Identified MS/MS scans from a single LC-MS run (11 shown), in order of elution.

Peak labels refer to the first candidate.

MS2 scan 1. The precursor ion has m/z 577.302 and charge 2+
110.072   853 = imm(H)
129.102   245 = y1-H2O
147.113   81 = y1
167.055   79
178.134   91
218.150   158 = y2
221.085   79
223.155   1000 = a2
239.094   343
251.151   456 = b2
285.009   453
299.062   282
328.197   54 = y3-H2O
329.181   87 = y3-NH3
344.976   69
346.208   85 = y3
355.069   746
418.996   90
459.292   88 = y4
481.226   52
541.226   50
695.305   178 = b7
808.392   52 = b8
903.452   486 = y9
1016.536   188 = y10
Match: HIGGNSELQAK
Posterior probability: 99%
Mods: none

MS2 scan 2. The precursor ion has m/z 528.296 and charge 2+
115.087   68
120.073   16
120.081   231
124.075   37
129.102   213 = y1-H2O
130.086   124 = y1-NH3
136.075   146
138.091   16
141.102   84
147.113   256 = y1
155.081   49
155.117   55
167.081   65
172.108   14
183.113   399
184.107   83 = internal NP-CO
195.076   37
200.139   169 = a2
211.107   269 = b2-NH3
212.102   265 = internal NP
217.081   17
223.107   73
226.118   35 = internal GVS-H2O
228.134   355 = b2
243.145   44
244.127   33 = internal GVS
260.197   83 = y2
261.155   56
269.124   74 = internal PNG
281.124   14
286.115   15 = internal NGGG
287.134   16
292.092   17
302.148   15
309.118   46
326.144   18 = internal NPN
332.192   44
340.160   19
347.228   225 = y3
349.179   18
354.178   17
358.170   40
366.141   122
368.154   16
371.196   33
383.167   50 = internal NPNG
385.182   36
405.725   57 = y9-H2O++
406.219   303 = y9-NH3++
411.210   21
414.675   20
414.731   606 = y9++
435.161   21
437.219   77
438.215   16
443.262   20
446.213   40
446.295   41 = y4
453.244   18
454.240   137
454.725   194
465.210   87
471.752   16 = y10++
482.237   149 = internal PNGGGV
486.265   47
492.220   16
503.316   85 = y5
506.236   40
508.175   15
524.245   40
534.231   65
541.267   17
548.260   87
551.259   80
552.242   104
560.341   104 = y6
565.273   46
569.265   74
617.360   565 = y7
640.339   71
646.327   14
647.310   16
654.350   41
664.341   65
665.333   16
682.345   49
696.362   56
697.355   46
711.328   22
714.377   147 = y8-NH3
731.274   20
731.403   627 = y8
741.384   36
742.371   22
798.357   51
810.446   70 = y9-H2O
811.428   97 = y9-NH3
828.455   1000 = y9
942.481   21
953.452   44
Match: INPNGGGVSIK
Posterior probability: 99%
Mods: none

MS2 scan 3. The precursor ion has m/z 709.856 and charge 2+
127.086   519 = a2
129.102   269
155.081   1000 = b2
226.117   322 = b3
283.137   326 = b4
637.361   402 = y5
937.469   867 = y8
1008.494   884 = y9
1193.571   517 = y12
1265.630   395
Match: GPAGGAAGQDYIVSR
Posterior probability: 90%
Mods: none

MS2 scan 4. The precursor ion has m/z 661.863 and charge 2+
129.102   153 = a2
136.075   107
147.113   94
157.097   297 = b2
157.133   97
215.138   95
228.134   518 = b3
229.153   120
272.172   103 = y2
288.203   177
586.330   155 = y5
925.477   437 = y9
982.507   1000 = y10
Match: GVAIGPNGASVQPR
Posterior probability: 90%
Mods: none

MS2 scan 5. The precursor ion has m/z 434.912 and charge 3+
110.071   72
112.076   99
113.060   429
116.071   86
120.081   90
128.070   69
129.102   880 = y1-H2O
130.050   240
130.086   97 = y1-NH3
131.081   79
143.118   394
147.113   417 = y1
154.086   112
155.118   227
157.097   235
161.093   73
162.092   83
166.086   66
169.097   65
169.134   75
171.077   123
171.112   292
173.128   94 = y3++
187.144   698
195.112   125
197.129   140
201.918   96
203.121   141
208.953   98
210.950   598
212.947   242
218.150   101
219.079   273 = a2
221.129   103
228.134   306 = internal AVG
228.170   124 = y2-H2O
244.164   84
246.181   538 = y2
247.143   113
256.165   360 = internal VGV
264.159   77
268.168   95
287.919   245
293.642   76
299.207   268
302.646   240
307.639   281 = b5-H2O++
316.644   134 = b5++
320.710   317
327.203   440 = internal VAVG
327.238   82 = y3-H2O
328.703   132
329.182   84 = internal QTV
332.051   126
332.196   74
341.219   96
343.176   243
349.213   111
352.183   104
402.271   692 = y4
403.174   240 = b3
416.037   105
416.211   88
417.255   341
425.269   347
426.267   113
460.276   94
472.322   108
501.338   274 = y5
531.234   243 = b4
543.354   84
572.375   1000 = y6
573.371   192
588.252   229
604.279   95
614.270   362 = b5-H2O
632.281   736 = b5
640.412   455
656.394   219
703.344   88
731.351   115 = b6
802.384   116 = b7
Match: DMRQTVAVGVVK
Posterior probability: 99%
Mods: none

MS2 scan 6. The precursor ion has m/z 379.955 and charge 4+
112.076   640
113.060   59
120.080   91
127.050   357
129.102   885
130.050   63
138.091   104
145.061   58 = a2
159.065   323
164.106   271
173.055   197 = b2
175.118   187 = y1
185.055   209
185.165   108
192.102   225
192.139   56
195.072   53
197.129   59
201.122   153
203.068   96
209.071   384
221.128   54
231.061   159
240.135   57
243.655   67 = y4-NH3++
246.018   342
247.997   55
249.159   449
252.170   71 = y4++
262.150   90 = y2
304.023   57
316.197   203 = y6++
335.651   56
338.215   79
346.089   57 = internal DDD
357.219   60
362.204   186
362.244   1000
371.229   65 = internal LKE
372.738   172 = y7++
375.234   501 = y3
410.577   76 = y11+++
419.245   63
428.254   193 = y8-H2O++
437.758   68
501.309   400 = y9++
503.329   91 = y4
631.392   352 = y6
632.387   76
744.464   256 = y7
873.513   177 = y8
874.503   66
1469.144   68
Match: GDDDLKELGAKLSR
Posterior probability: 99%
Mods: none

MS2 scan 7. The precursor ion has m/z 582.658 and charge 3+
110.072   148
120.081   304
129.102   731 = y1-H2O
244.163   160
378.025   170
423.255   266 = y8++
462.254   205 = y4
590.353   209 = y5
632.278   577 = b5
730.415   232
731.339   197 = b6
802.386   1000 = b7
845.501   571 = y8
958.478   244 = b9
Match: DMRQTVAVGVVKSVEK
Posterior probability: 90%
Mods: none

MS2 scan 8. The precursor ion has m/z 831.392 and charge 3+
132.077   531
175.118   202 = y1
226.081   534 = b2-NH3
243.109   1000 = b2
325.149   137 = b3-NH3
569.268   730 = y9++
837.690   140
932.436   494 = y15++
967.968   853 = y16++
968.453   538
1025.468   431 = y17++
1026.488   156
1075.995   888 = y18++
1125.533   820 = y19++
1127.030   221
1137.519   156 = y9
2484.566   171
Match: NQVTDAQLQELDQRGEFESER
Posterior probability: 90%
Mods: none

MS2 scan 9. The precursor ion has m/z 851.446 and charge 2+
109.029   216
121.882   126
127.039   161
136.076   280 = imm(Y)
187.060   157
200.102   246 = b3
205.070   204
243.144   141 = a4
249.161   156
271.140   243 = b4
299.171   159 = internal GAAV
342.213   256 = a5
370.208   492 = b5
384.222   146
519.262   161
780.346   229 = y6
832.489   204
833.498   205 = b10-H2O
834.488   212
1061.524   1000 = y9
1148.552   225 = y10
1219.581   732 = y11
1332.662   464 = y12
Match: AGAAVIASPIAPYEESR
Posterior probability: 90%
Mods: none

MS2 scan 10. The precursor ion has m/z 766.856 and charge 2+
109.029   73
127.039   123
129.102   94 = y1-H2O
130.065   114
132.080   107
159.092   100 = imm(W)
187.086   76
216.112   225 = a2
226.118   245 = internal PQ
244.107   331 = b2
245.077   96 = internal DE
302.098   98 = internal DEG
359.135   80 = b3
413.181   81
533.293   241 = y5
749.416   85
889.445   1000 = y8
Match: GWDEGVPQMSLGEK
Posterior probability: 90%
Mods: none

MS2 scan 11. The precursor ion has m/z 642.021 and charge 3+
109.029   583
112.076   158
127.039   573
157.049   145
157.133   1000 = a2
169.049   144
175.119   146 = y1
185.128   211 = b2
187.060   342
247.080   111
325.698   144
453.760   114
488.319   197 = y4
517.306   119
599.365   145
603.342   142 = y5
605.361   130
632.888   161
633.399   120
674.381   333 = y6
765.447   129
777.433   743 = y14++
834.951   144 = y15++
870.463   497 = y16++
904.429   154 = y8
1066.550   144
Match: ALADIRPIAVDDADSIIR
Posterior probability: 90%
Mods: none

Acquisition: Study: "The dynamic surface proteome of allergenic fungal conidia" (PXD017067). Live conidia washed in ammonium bicarbonate, shaved with trypsin for 5 min, filtered and dried; secreted proteins purified by C4 SPE and digested. Nano-RSLC C18 reversed-phase, Q Exactive Plus/HF, positive mode, Top10 DDA with HCD. Proteolytic enzyme: trypsin.